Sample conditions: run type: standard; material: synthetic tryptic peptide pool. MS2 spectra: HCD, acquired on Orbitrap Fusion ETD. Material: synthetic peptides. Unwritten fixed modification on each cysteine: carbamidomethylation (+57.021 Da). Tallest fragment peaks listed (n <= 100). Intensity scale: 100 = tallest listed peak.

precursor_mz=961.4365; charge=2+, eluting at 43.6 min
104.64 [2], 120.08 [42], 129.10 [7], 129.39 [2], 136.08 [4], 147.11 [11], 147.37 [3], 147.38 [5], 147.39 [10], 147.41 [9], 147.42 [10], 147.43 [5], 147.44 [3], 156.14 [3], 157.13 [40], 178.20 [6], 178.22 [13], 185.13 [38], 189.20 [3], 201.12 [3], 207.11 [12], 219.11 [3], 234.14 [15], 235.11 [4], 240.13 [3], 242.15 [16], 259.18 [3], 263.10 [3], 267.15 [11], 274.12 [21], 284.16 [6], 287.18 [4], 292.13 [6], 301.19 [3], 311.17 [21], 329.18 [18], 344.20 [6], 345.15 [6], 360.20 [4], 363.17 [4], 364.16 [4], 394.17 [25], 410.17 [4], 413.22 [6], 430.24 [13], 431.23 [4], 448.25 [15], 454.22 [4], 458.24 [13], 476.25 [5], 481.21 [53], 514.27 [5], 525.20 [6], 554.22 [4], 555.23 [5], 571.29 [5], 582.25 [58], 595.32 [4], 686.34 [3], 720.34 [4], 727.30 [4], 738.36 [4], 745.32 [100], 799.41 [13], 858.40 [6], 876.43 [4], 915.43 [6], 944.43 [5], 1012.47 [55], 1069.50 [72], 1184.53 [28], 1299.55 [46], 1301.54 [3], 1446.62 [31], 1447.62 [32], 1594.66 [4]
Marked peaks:
120.08 → immonium F
129.10 → y1-18
136.08 → immonium Y
147.11 → y1
157.13 → a2
185.13 → b2
207.11 → internal SF-28
234.14 → y2
235.11 → internal SF
242.15 → b3
263.10 → internal FD
274.12 → internal GSF-18
292.13 → internal GSF
301.19 → a4
311.17 → b4-18
329.18 → b4
394.17 → y3
410.17 → internal FFD
431.23 → internal PGIY
448.25 → a5
458.24 → b5-18
476.25 → b5
481.21 → y4
525.20 → internal FFDD
582.25 → y5
720.34 → b7-18
745.32 → y6
858.40 → y7
915.43 → y8
1012.47 → y9
1069.50 → y10
1184.53 → y11
1299.55 → y12
1446.62 → y13
1447.62 → y13 13C
Ranked matches:
1. ALGSFFDDGPGIYTSCSK, secure, 99%
Modifications: only the fixed ones; Molecular formula: C85H124N20O29S; Monoisotopic mass: 1920.8564 Da; Mass error: +1.1 ppm; Intensity explained: 79%; Bonds covered: 16 of 17; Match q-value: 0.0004; Precursor neutral mass: 1920.858 Da; Peptide ends: one end was not made by the enzyme